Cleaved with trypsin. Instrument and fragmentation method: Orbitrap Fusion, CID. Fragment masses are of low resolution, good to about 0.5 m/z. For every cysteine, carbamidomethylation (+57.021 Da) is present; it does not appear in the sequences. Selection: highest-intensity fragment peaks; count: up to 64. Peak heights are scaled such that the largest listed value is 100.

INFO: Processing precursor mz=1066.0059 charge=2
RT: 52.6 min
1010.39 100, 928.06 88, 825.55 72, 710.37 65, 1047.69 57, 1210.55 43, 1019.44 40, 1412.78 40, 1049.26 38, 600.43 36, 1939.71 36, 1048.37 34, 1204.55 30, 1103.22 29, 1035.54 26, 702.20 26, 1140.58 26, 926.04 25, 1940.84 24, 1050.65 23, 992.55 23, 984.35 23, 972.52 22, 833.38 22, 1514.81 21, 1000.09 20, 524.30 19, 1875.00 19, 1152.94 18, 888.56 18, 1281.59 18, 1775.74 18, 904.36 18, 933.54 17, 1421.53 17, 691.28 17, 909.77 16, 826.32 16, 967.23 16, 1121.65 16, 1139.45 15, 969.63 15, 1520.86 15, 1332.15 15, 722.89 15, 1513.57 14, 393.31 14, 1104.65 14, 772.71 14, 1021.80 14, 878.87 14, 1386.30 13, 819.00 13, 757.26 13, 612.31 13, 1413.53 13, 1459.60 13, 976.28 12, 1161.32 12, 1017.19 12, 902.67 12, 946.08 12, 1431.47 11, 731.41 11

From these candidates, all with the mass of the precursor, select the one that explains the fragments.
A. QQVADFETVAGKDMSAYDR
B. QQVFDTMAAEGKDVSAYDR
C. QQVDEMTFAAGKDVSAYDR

Option: B; peptide: QQVFDTMAAEGKDVSAYDR. Count the b and y ions that match: 5 for A, 17 for B and 14 for C.

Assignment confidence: 99%
Ions assigned: 524.30 is y4, 600.43 is b5-H2O, 691.28 is a6, 710.37 is y6, 825.55 is y7, 833.38 is b7-NH3, 888.56 is y16^2+, 904.36 is b8-NH3, 992.55 is b9, 1010.39 is y9, 1104.65 is b10-NH3, 1121.65 is b10 or y10-H2O, 1139.45 is y10, 1210.55 is y11, 1281.59 is y12, 1412.78 is y13, 1421.53 is b13, 1513.57 is y14, 1520.86 is b14, 1775.74 is y16, 1875.00 is y17